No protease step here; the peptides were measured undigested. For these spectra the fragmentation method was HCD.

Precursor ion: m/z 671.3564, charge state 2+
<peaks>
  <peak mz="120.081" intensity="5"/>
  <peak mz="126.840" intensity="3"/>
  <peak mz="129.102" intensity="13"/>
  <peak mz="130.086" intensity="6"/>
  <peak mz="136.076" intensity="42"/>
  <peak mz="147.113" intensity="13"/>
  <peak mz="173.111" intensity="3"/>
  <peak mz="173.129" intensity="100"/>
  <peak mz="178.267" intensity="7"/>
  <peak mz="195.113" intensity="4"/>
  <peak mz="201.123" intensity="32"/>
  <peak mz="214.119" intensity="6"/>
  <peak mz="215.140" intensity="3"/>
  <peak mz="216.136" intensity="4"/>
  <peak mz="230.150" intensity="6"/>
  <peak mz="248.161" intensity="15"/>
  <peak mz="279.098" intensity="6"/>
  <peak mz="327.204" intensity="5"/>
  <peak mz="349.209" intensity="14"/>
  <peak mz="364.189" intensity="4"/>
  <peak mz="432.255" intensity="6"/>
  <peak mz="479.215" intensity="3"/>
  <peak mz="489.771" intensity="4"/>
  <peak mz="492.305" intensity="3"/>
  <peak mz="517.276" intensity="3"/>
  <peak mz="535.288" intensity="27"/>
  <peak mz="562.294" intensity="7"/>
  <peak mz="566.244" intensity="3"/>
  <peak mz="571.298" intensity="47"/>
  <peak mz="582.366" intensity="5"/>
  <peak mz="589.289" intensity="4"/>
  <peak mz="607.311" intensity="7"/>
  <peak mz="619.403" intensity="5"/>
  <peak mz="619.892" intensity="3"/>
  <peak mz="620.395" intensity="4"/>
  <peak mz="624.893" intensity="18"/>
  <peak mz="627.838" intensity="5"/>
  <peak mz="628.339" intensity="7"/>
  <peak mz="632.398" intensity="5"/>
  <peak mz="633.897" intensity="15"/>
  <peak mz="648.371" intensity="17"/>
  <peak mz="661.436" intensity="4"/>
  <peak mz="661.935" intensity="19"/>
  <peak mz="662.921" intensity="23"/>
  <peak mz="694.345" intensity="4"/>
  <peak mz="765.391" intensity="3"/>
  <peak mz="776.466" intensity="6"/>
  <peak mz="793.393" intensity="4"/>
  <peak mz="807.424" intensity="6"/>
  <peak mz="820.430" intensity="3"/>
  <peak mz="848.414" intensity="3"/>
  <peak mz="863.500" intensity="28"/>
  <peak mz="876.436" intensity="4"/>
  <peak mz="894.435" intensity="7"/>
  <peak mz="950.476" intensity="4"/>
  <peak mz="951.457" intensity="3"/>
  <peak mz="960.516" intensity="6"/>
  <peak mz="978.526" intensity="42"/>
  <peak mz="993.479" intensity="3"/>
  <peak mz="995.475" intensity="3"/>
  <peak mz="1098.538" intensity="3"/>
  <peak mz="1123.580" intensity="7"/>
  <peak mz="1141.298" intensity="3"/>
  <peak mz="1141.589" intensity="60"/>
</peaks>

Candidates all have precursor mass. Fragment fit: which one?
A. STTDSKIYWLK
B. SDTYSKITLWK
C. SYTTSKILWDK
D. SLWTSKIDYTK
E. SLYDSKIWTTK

The answer is E, SLYDSKIWTTK. Matched b and y ion counts: 2 for A, 2 for B, 2 for C, 6 for D and 19 for E.

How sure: confident
Matched peaks:
129.10 y1-18
130.09 y1-17
136.08 immonium Y
147.11 y1
173.13 a2
201.12 b2
216.14 internal SK
230.15 y2-18
248.16 y2
279.10 internal YD
349.21 y3
364.19 b3
432.26 y7^2
479.22 b4
489.77 y8^2
517.28 y4-18
535.29 y4
562.29 y9-18^2
566.24 b5
571.30 y9^2
627.84 y10^2
628.34 y10^2 M+1
648.37 y5
694.35 b6
776.47 y6
807.42 b7
863.50 y7
960.52 y8-18
978.53 y8
1123.58 y9-18
1141.59 y9